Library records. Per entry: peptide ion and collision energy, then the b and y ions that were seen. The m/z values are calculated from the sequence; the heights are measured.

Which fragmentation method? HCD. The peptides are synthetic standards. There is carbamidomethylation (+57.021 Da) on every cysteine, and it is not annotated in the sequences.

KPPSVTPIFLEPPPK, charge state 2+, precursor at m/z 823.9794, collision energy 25
226.15 = 12 (b(2))
244.17 = 2 (y(2))
323.21 = 1 (b(3))
341.22 = 9 (y(3))
438.27 = 78 (y(4))
509.31 = 6 (b(5))
610.36 = 6 (b(6))
653.87 = 1 (b(12)++)
702.40 = 1 (b(13)++)
711.41 = 5 (y(13)++)
759.93 = 100 (y(14)++)
1037.60 = 8 (y(9))
1080.65 = 2 (b(10))
1138.65 = 5 (y(10))
1209.69 = 49 (b(11))
1306.74 = 2 (b(12))
1324.75 = 1 (y(12))
1421.80 = 18 (y(13))

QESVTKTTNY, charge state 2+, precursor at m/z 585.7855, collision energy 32
182.08 = 100 (y(1))
258.11 = 43 (b(2))
296.12 = 34 (y(2))
345.14 = 8 (b(3))
495.25 = 18 (b(9)++)
498.22 = 12 (y(4))
545.26 = 7 (b(5))
626.31 = 26 (y(5))
727.36 = 95 (y(6))
826.43 = 10 (y(7))
913.46 = 58 (y(8))
1042.51 = 8 (y(9))

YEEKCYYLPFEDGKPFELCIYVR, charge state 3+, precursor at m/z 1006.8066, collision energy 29
175.12 = 6 (y(1))
274.19 = 2 (y(2))
293.11 = 17 (b(2))
422.16 = 8 (b(3))
437.25 = 4 (y(3))
550.25 = 4 (b(4))
550.33 = 2 (y(4))
598.81 = 14 (y(9)++)
662.86 = 3 (y(10)++)
691.37 = 8 (y(11)++)
710.28 = 7 (b(5))
710.37 = 4 (y(5))
748.88 = 4 (y(12)++)
813.40 = 3 (y(13)++)
823.45 = 11 (y(6))
873.34 = 8 (b(6))
886.94 = 2 (y(14)++)
935.46 = 42 (y(15)++)
952.49 = 8 (y(7))
992.01 = 12 (y(16)++)
1036.41 = 10 (b(7))
1073.54 = 6 (y(17)++)
1099.56 = 8 (y(8))
1149.49 = 22 (b(8))
1155.07 = 7 (y(18)++)
1196.61 = 100 (y(9))
1235.08 = 10 (y(19)++)
1299.13 = 2 (y(20)++)
1324.71 = 2 (y(10))
1363.65 = 2 (y(21)++)
1381.73 = 6 (y(11))
1393.61 = 2 (b(10))
1496.76 = 4 (y(12))
1522.66 = 2 (b(11))
1625.80 = 1 (y(13))
1637.68 = 2 (b(12))
1869.92 = 5 (y(15))

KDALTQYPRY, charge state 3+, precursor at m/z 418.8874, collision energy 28
182.08 = 72 (y(1))
218.12 = 11 (y(3)++)
244.13 = 6 (b(2))
299.65 = 7 (y(4)++)
315.17 = 9 (b(3))
428.25 = 23 (b(4))
435.24 = 100 (y(3))
529.30 = 9 (b(5))
537.29 = 6 (b(9)++)
598.30 = 51 (y(4))
657.36 = 24 (b(6))
726.36 = 12 (y(5))

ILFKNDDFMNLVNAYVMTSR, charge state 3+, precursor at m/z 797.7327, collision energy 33
175.12 = 12 (y(1))
227.18 = 23 (b(2))
262.15 = 4 (y(2))
363.20 = 7 (y(3))
494.24 = 21 (y(4))
497.26 = 2 (b(8)++)
562.78 = 2 (b(9)++)
593.31 = 26 (y(5))
619.80 = 12 (b(10)++)
676.34 = 9 (b(11)++)
731.41 = 1 (b(6))
756.37 = 39 (y(6))
818.41 = 5 (b(14)++)
827.41 = 28 (y(7))
846.44 = 10 (b(7))
941.45 = 100 (y(8))
993.50 = 26 (b(8))
1040.52 = 36 (y(9))
1124.54 = 13 (b(9))
1153.60 = 5 (y(10))
1238.59 = 13 (b(10))
1267.65 = 5 (y(11))
1351.67 = 4 (b(11))

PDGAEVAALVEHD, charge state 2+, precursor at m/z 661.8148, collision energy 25
134.04 = 4 (y(1))
213.09 = 43 (b(2))
270.11 = 23 (b(3))
271.10 = 44 (y(2))
341.15 = 48 (b(4))
400.15 = 25 (y(3))
470.19 = 59 (b(5))
499.21 = 30 (y(4))
569.26 = 47 (b(6))
595.30 = 39 (b(12)++)
612.30 = 36 (y(5))
613.29 = 5 (y(12)++)
640.29 = 28 (b(7))
683.34 = 51 (y(6))
711.33 = 19 (b(8))
754.37 = 100 (y(7))
824.41 = 18 (b(9))
853.44 = 57 (y(8))
923.48 = 8 (b(10))
982.48 = 50 (y(9))
1052.53 = 14 (b(11))
1053.52 = 13 (y(10))
1110.54 = 40 (y(11))
1225.57 = 34 (y(12))

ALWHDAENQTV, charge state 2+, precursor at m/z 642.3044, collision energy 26
110.07 = 23 (immonium H)
118.09 = 14 (y(1))
185.13 = 15 (b(2))
219.13 = 82 (y(2))
312.15 = 3 (b(5)++)
347.19 = 5 (y(3))
371.21 = 2 (b(3))
412.19 = 6 (b(7)++)
461.24 = 3 (y(4))
469.21 = 40 (b(8)++)
508.27 = 11 (b(4))
533.24 = 61 (b(9)++)
583.76 = 65 (b(10)++)
623.29 = 13 (b(5))
694.33 = 19 (b(6))
823.37 = 69 (b(7))
937.42 = 64 (b(8))
1065.47 = 100 (b(9))
1099.48 = 5 (y(9))
1166.52 = 6 (b(10))

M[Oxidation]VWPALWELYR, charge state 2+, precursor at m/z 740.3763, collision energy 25
175.12 = 2 (y(1))
247.11 = 36 (b(2))
338.18 = 3 (y(2))
433.19 = 69 (b(3))
451.27 = 2 (y(3))
524.28 = 7 (y(8)++)
530.24 = 2 (b(4))
580.31 = 5 (y(4))
601.28 = 2 (b(5))
617.32 = 33 (y(9)++)
714.36 = 3 (b(6))
766.39 = 9 (y(5))
879.47 = 5 (y(6))
950.51 = 4 (y(7))
1047.56 = 100 (y(8))
1233.64 = 26 (y(9))
1332.71 = 1 (y(10))

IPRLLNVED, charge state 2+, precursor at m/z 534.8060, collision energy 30
134.04 = 25 (y(1))
211.14 = 2 (b(2))
263.09 = 24 (y(2))
354.23 = 39 (b(6)++)
362.16 = 7 (y(3))
367.25 = 8 (b(3))
403.77 = 19 (b(7)++)
468.29 = 11 (b(8)++)
478.26 = 8 (y(8)++)
480.33 = 8 (b(4))
593.41 = 26 (b(5))
707.46 = 99 (b(6))
806.52 = 100 (b(7))
858.47 = 5 (y(7))
935.57 = 16 (b(8))
955.52 = 27 (y(8))

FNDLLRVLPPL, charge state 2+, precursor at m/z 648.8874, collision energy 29
229.15 = 21 (y(2))
262.12 = 3 (b(2))
326.21 = 100 (y(3))
377.15 = 4 (b(3))
380.21 = 1 (b(6)++)
429.75 = 3 (b(7)++)
486.29 = 2 (b(8)++)
534.81 = 5 (b(9)++)
583.34 = 3 (b(10)++)
694.46 = 2 (y(6))
759.41 = 3 (b(6))
807.55 = 3 (y(7))
858.48 = 6 (b(7))
920.63 = 2 (y(8))
971.57 = 57 (b(8))
1035.66 = 4 (y(9))

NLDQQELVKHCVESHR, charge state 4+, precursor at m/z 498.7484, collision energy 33
175.12 = 54 (y(1))
200.11 = 6 (y(3)++)
228.13 = 34 (b(2))
312.18 = 9 (y(2))
314.16 = 3 (y(5)++)
343.16 = 4 (b(3))
351.51 = 3 (y(8)+++)
384.53 = 5 (y(9)+++)
394.18 = 27 (y(6)++)
399.21 = 56 (y(3))
422.22 = 10 (y(10)+++)
462.71 = 100 (y(7)++)
465.24 = 6 (y(11)+++)
471.22 = 4 (b(4))
507.92 = 8 (y(12)+++)
526.76 = 85 (y(8)++)
528.25 = 81 (y(4))
550.61 = 13 (y(13)+++)
576.29 = 77 (y(9)++)
588.95 = 70 (y(14)+++)
599.28 = 3 (b(5))
626.65 = 13 (y(15)+++)
627.32 = 46 (y(5))
632.83 = 84 (y(10)++)
697.35 = 91 (y(11)++)
728.32 = 3 (b(6))
761.38 = 61 (y(12)++)
787.35 = 68 (y(6))
825.41 = 10 (y(13)++)
882.93 = 10 (y(14)++)
924.41 = 49 (y(7))
1052.51 = 13 (y(8))
1151.57 = 3 (y(9))

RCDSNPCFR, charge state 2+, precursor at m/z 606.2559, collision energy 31
175.12 = 50 (y(1))
432.17 = 100 (b(3))
579.27 = 50 (y(4))
633.24 = 100 (b(5))
780.35 = 100 (y(6))
890.32 = 25 (b(7))
1055.40 = 50 (y(8))

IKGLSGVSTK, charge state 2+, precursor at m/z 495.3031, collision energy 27
147.11 = 3 (y(1))
242.19 = 21 (b(2))
248.16 = 2 (y(2))
299.21 = 2 (b(3))
335.19 = 5 (y(3))
412.29 = 2 (b(4))
438.76 = 73 (y(9)++)
491.28 = 4 (y(5))
578.31 = 13 (y(6))
655.41 = 1 (b(7))
691.40 = 4 (y(7))
748.42 = 100 (y(8))
876.51 = 5 (y(9))